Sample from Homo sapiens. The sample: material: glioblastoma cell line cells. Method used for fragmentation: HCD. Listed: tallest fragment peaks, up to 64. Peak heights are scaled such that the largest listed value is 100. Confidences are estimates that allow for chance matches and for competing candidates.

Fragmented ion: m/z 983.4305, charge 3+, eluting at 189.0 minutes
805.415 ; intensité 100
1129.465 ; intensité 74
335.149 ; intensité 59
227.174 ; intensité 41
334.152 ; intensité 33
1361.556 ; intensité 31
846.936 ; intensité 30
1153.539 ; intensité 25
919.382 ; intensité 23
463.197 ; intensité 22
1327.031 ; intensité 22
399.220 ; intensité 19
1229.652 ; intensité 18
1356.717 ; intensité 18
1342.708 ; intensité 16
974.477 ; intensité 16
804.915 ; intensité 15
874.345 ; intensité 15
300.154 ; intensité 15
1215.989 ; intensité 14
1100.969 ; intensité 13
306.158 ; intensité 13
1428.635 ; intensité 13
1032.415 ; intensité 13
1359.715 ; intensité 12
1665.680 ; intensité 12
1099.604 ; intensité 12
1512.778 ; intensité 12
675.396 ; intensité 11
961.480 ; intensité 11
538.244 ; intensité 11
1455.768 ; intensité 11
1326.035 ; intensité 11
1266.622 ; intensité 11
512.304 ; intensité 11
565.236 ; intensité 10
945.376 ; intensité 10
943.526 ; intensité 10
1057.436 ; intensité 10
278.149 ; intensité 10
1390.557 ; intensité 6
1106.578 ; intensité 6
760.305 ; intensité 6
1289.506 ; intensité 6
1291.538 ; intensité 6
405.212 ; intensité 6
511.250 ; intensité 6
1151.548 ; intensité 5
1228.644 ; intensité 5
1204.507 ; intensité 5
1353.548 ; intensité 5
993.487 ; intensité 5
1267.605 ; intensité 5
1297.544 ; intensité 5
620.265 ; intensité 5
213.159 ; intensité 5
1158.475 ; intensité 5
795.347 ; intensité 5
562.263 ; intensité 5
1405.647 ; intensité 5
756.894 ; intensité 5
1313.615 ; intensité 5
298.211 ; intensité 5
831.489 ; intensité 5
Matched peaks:
  335.149 y2 +C[+57.0215]R
  760.305 y5 +YFD
  874.345 y6 +N
  945.376 y7 +A
  1032.415 y8 +S
  1129.465 y9 +P
  565.236 y9^2+
  1289.506 y10 +C[+57.0215]
  1390.557 y11 +T
  1665.680 y13 +FQ
  1100.969 y18^2+
  1158.475 y19^2+ +D
  1215.989 y20^2+ +D
  1297.544 y21^2+ +Y
  1326.035 y22^2+ +G
  1361.556 y23^2+ +A
  227.174 b2 +LI
  298.211 b3 +A
  405.212 int IAGY
Match: LIAGYDDMGPHIFQTC[+57.0215]PSANYFDC[+57.0215]R - very high, 99%
Chemical formula: C129H186N34O40S3; Monoisotopic mass: 2947.2728 Da; Precursor mass error: -1.1 ppm; Share of listed intensity explained: 36%; Cleavages seen: 15 of 24; Protein: Proteasome subunit alpha type-1 (PSMA1, P25786); Location: 133-157; Precursor neutral mass: 2947.270 Da; Residues the ladder does not order: M8-I12, F13-Q14, Y21-D23, C24-R25